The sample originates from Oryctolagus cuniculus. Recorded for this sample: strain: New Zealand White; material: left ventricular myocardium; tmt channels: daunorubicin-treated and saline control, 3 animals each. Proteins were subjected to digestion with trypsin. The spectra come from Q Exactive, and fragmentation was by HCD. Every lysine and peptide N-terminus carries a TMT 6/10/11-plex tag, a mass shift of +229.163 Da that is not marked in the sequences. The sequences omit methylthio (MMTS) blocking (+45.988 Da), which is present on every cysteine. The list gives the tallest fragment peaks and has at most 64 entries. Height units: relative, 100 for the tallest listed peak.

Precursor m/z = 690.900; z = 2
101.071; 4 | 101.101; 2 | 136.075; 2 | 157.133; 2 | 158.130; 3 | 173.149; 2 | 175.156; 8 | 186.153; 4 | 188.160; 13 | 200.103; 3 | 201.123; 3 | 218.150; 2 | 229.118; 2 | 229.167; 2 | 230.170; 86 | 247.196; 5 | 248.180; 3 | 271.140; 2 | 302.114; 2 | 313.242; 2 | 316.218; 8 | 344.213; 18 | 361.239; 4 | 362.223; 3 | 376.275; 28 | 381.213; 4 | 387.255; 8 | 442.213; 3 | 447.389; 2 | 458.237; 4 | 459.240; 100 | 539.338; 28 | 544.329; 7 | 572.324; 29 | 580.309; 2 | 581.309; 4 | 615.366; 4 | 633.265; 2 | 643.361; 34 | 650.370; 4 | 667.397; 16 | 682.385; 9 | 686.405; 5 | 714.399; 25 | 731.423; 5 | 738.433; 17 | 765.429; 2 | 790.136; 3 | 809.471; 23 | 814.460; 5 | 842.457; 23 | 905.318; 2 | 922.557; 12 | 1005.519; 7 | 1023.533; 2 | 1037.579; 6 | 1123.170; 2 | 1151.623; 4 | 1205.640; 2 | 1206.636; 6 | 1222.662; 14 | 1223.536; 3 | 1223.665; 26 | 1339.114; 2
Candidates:
1. NDIAAQYK	very strong, 99%
Modified residues: only the fixed ones
Elemental formula: C56[13C]8H103N13[15N]2O18
Calculated monoisotopic mass: 1379.7815 Da
Intensity explained: 77%
Cleavages seen: 7 of 7
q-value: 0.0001
Precursor neutral mass: 1379.785 Da
Order not fixed by the main ion series: none
Fragment assignments:
101.07,imm. Q
136.08,imm. Y
200.10,internal AQ
201.12,internal DI-CO
229.12,internal DI
230.17,cleaved tag
271.14,internal AAQ
316.22,a1
344.21,b1
376.28,y1
442.21,b2-NH3
459.24,b2
539.34,y2
544.33,a3
572.32,b3
615.37,a4
643.36,b4
650.37,y3-NH3
667.40,y3
682.39,prec-NH3++
686.41,a5
714.40,b5
738.43,y4
809.47,y5
814.46,a6
842.46,b6
922.56,y6
1005.52,b7
1037.58,y7